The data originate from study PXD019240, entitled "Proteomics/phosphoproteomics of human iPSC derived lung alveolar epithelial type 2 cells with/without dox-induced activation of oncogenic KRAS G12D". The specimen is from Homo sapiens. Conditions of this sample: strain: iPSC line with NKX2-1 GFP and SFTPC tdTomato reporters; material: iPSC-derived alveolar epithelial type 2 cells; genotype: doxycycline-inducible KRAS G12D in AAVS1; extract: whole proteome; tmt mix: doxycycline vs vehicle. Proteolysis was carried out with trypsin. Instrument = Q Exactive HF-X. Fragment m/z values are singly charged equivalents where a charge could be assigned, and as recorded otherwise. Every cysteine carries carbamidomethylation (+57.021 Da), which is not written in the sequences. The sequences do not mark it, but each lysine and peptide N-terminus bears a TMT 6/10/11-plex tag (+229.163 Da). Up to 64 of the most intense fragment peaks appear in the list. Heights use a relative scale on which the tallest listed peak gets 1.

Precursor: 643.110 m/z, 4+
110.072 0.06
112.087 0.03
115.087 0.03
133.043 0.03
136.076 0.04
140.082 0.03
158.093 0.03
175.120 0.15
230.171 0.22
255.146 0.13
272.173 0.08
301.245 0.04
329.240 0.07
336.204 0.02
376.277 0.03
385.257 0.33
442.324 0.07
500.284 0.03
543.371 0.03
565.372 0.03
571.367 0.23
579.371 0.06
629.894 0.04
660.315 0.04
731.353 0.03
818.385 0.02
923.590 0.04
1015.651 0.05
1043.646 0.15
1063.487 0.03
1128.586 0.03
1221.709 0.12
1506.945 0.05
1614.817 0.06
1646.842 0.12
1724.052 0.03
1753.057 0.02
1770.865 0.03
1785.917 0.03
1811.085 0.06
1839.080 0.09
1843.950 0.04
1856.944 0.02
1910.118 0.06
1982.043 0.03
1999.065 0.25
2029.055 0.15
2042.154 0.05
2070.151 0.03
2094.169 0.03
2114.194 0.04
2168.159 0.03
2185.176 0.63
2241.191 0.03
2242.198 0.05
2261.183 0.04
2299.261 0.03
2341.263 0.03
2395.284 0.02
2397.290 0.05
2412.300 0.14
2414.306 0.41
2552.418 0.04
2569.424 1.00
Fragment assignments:
mz,ion
175.12,y1 +R
272.17,y2 +P
385.26,y3 +L
500.28,y4 +D
660.32,y5 +C
731.35,y6 +A
818.39,y7 +S
1063.49,y10 +ASS
1646.84,y13 +PKE
1999.07,y16 +PVR
2241.19,y18 +LE
329.24,b1 +V
442.32,b2 +L
571.37,b3 +E
923.59,b6 +PVR
1506.95,b9 +PKE
1839.08,b13
1910.12,b14 +A
2070.15,b15 +C
2185.18,b16 +D
158.09,y1-NH3
255.15,y2-NH3
1785.92,y14-NH3
1982.04,y16-NH3
2168.16,b16-NH3
301.25,a1
543.37,a3
1811.09,a13
2042.15,a15
2569.42,prec
112.09,Imm-R-NH3
133.04,Imm-C(cam)
230.17,tag ion
2242.20,y18 iso1
Best match: VLEPVRPKEASSSACDLPR
Estimated confidence: 0.99
Mods: only the fixed ones
Elemental formula: C105[13C]8H191N29[15N]2O34S
Calculated mass: 2568.4100 Da
Matched intensity: 69%
Bond coverage: 12 of 18
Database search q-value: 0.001
Protein's organism: Homo sapiens
Measured neutral mass: 2568.411 Da